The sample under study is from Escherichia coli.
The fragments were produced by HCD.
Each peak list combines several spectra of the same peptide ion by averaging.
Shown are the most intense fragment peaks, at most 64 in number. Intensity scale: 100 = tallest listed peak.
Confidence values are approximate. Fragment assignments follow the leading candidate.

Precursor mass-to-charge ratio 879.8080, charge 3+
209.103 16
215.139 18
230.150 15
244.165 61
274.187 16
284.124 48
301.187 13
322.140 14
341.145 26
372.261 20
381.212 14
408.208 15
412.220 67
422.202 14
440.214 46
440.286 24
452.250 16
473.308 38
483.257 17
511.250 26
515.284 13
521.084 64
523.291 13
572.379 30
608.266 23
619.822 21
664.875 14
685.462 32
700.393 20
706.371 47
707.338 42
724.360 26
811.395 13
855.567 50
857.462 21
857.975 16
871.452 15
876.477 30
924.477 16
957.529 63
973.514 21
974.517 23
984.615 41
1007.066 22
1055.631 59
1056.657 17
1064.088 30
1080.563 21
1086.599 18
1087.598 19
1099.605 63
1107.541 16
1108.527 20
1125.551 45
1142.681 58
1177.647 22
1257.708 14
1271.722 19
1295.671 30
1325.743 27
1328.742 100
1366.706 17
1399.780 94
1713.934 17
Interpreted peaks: 244.165 -> y2 +PK; 372.261 -> y3 +K; 473.308 -> y4 +T; 572.379 -> y5 +V; 685.462 -> y6 +L; 855.567 -> y8 +GL; 984.615 -> y9 +E; 1142.681 -> y11 +SA; 1271.722 -> y12 +E; 1328.742 -> y13 +G; 664.875 -> y13++; 1399.780 -> y14 +A; 700.393 -> y14++; 1713.934 -> y17 +SNI; 957.529 -> y19++ +SL; 1007.066 -> y20++ +V; 1064.088 -> y21++ +N; 1099.605 -> y22++ +A; 1177.647 -> y24++ +GV; 284.124 -> b3 +GPE; 341.145 -> b4 +G; 440.214 -> b5 +V; 511.250 -> b6 +A; 724.360 -> b8 +NV; 811.395 -> b9 +S; 924.477 -> b10 +L; 1125.551 -> b12 +SN; 1366.706 -> b15 +IAG; 422.202 -> b5-H2O; 608.266 -> b7-NH3; 707.338 -> b8-NH3; 1107.541 -> b12-H2O; 1108.527 -> b12-NH3; 412.220 -> a5; 483.257 -> a6; 230.150 -> int(TK)
Ranked matches:
* GPEGVANVSLSNIAGESAEGLLVTKPK	very strong, 99%
Modifications: none | Chemical formula: C114H193N31O40 | Share of listed intensity explained: 67% | Bond coverage: 20 of 26 | Residues the ladder does not order: G1-E3, S11-N12, S17-A18, G20-L21, P26-K27